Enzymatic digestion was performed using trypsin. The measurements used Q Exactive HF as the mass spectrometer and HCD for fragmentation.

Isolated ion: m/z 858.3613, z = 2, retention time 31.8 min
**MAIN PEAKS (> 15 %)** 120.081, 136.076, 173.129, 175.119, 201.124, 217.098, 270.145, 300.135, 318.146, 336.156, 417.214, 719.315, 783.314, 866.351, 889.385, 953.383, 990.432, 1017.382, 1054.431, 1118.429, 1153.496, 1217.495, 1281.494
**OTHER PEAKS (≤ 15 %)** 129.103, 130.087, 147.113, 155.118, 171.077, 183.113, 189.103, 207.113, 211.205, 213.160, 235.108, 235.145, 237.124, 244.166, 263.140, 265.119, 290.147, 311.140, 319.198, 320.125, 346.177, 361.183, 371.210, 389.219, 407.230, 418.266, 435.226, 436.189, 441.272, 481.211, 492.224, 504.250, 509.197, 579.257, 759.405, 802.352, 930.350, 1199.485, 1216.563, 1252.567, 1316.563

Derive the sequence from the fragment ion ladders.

The 2+ precursor at m/z 858.3613 corresponds to a neutral mass of 1714.708 Da.

Start at 19.018 (water plus a proton) and follow the y series from the C-terminus:
y1 175.119: +156.101 = R
y2 290.147: +115.028 = D
y3 361.183: +71.036 = A
y4 492.224: +131.041 = M
y5 579.257: +87.033 = S
y7 783.314: +204.057 = a gap (could be C + T, or G + M(+15.99), in either order)
y8 930.350: +147.036 = M(+15.99)
y9 1017.382: +87.032 = S
y10 1118.429: +101.047 = T
y11 1281.494: +163.065 = Y
Difference between MH+ and the last y ion: 434.22 = a stretch that the mass alone does not identify

b series, N-terminal residue first, counted from a proton (1.007):
b2 235.108: +234.101 = a gap (could be A + Y, or F + S, or H + P, in either order)
b3 336.156: +101.048 = T
b4 435.226: +99.070 = V
b(n) 990.432: +555.206 = a stretch that the mass alone does not identify

From b 990.432, y 783.314 and the neutral mass: 57.02 = G
From b 990.432, y 579.257 and the neutral mass: 147.03 = M(+15.99)

Together the steps give [234.101]TVYTSM(+15.99)GM(+15.99)SMADR, with each open stretch written as its mass.

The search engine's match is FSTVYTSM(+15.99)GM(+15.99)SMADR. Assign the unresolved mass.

The gap of 234.101 is FS, calculated 234.100.
The whole peptide comes to 1714.700 Da, against 1714.708 measured.

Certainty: very high
Annotation: 120.081 imm. F; 136.076 imm. Y; 173.129 int TV-CO; 175.119 y1; 183.113 int TV-H2O; 201.124 int TV; 207.113 a2; 217.098 b2-H2O; 235.108 b2; 235.145 int VY-CO; 237.124 int YT-CO; 263.140 int VY; 265.119 int YT; 290.147 y2; 318.146 b3-H2O; 336.156 b3; 361.183 y3; 407.230 a4; 417.214 b4-H2O; 435.226 b4; 492.224 y4; 509.197 y9++; 579.257 y5; 719.315 y7-CH4SO; 783.314 y7; 866.351 y8-CH4SO; 930.350 y8; 953.383 y9-CH4SO; 990.432 b9; 1017.382 y9; 1054.431 y10-CH4SO; 1118.429 y10; 1217.495 y11-CH4SO; 1281.494 y11; 1316.563 y12-CH4SO